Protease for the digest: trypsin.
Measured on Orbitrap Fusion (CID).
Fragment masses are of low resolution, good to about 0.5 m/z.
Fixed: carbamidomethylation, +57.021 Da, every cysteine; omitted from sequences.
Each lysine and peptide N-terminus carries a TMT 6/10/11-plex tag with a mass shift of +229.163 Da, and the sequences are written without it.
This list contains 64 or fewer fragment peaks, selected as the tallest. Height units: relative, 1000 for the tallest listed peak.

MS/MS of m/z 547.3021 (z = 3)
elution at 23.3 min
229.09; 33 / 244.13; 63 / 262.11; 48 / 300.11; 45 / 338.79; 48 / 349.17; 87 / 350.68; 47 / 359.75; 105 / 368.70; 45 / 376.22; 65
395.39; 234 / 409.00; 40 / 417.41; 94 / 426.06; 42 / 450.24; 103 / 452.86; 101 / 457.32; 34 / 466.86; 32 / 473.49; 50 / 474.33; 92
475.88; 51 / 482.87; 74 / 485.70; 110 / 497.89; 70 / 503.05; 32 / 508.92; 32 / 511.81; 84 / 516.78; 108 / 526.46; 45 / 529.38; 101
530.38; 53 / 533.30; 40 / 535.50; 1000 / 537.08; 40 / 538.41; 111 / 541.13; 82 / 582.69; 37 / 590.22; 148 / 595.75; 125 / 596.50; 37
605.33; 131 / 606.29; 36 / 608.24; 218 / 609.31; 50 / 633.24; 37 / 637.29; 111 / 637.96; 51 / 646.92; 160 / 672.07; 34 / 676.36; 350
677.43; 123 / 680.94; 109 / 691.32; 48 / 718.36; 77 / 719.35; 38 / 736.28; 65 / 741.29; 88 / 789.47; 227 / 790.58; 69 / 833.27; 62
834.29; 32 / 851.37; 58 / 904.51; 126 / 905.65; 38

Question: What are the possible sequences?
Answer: {"YIVALDQGTTSSR": "99%"}

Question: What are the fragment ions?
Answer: 676.36 (b4), 395.39 (b5++), 789.47 (b5), 608.24 (y6), 590.22 (y6-H2O), 605.33 (b3), 904.51 (b6), 595.75 (b9++), 677.43 (b4 isotope), 637.29 (b10-H2O++), 680.94 (b11-H2O++), 516.78 (b7++), 359.75 (y7-H2O++), 450.24 (y4), 452.86 (b6++), 349.17 (y3), 718.36 (y7-H2O), 482.87 (y9++), 790.58 (b5 isotope), 736.28 (y7), 244.13 (y2-H2O), 851.37 (y8), 609.31 (y6 isotope), 262.11 (y2), 368.70 (y7++), 533.30 (y5-H2O), 719.35 (y7-H2O isotope), 905.65 (b6 isotope), 606.29 (b3 isotope)